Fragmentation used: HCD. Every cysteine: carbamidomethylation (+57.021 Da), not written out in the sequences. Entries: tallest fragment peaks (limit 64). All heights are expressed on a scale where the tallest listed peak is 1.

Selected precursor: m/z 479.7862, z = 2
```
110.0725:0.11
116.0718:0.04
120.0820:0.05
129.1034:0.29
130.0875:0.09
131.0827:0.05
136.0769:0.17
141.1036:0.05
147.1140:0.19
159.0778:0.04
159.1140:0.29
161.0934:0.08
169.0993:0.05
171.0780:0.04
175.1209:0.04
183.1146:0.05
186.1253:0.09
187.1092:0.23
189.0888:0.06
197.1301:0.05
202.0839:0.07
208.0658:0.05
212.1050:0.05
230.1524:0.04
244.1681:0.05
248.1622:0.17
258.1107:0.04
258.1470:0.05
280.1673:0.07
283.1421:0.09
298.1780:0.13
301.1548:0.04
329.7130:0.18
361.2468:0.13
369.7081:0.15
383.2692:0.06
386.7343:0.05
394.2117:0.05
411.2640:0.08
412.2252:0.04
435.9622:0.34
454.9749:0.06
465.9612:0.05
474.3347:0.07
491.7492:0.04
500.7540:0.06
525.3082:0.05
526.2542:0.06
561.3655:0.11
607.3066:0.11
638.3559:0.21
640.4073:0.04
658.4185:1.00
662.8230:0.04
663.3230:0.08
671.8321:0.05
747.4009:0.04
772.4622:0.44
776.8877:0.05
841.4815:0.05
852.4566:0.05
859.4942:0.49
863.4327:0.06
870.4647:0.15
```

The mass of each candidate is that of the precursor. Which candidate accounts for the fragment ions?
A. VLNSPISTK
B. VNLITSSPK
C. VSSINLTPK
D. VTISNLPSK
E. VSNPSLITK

VSNPSLITK, option E.

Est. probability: 0.99
Annotation:
| m/z | ion |
|---|---|
| 129.1034 | y1-H2O |
| 130.0875 | y1-NH3 |
| 147.1140 | y1 |
| 159.1140 | a2 |
| 169.0993 | b2-H2O |
| 187.1092 | b2 |
| 202.0839 | SN internal |
| 212.1050 | NP internal |
| 230.1524 | y2-H2O |
| 248.1622 | y2 |
| 280.1673 | PSL-H2O internal |
| 283.1421 | b3-H2O |
| 298.1780 | PSL internal |
| 301.1548 | b3 |
| 329.7130 | y6++ |
| 361.2468 | y3 |
| 386.7343 | y7++ |
| 411.2640 | PSLI internal |
| 412.2252 | NPSL internal |
| 474.3347 | y4 |
| 561.3655 | y5 |
| 640.4073 | y6-H2O |
| 658.4185 | y6 |
| 772.4622 | y7 |
| 841.4815 | y8-H2O |
| 859.4942 | y8 |